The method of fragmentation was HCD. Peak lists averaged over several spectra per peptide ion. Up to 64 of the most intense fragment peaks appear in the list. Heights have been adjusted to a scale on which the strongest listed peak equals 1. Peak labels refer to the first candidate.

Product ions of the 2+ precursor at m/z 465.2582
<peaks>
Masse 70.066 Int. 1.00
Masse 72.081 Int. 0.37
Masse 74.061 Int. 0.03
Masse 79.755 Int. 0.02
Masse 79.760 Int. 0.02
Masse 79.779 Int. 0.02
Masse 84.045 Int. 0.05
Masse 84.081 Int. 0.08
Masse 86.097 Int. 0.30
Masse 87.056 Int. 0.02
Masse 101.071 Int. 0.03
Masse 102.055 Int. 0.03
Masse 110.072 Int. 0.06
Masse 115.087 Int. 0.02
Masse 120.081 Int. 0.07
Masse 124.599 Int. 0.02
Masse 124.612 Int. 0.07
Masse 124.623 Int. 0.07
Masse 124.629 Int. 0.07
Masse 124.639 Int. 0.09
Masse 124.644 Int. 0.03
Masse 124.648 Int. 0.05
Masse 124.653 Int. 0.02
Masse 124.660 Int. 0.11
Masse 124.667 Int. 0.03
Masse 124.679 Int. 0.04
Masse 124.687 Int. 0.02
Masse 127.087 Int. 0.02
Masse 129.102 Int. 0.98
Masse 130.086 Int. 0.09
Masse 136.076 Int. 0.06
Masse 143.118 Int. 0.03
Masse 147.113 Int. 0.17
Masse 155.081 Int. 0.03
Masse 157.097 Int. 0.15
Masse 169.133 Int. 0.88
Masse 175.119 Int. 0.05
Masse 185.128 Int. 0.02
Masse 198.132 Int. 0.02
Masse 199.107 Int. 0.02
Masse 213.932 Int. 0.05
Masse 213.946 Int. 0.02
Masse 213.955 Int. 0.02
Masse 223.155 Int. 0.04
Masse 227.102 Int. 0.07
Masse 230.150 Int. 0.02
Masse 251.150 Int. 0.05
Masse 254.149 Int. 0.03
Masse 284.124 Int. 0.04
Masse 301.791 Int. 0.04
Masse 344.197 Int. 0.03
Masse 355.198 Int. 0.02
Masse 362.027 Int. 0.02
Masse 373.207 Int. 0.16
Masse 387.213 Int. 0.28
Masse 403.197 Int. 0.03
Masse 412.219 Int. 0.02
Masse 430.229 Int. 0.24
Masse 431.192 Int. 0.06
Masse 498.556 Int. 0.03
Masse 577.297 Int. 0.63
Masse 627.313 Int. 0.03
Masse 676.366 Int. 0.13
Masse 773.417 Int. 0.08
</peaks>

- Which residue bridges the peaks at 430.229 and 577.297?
  The two peaks differ by 147.068; this matches phenylalanine (F), residue mass 147.068.

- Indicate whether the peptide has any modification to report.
  Modifications to report: none.

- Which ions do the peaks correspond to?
  147.113 is y1; 373.207 is y3; 430.229 is y4; 577.297 is y5; 676.366 is y6; 773.417 is y7; 387.213 is y7²⁺; 157.097 is b2; 254.149 is b3; 130.086 is y1-NH3; 355.198 is y3-H2O; 412.219 is y4-H2O; 129.102 is a2; 127.087 is internal GP-CO; 155.081 is internal GP; 199.107 is internal PE-CO; 227.102 is internal PE; 284.124 is internal GPE; 344.197 is internal PVF; 431.192 is internal FGPE; 627.313 is internal PVFGPE; 70.066 is imm. P; 72.081 is imm. V; 84.045 is imm. E-H2O; 84.081 is imm. K-NH3; 102.055 is imm. E; 120.081 is imm. F

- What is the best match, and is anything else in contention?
  - GVPVFGPEK [99%]

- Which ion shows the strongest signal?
  m/z 70.066 is labelled imm. P, which refers to the immonium ion of proline.

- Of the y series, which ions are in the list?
  y1, y3, y4, y5, y6 and y7.